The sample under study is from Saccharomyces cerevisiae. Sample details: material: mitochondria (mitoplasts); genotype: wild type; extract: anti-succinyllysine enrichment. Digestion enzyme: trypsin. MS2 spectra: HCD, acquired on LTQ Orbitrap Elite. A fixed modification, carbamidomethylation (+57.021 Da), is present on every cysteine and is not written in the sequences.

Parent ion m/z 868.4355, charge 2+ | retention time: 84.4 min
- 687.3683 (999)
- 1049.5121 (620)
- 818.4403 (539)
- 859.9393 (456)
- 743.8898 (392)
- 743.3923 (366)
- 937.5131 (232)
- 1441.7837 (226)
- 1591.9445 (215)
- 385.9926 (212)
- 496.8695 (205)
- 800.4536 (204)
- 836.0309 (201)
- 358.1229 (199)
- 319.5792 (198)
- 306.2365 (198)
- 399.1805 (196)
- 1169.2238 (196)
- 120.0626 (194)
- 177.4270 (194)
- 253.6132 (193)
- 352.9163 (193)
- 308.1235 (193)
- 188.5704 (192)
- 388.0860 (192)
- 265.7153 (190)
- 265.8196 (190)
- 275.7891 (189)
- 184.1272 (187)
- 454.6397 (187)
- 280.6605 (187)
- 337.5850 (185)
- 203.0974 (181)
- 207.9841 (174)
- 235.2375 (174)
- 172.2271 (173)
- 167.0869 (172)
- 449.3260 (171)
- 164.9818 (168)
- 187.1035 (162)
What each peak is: 687.37 = y5+ | 800.45 = y6+ | 937.51 = y7+ | 743.39 = y12++ | 308.12 = b3+ | 1049.51 = b9+ | 743.89 = y12++ iso1
Peptide call: SYGVQYTHIPSKQK(succ) (prob. 0.25); else SYGVQYTHIPSK(succ)QK (prob. 0.15); else anything else (prob. 0.60)
Same sequence; the site is what is uncertain.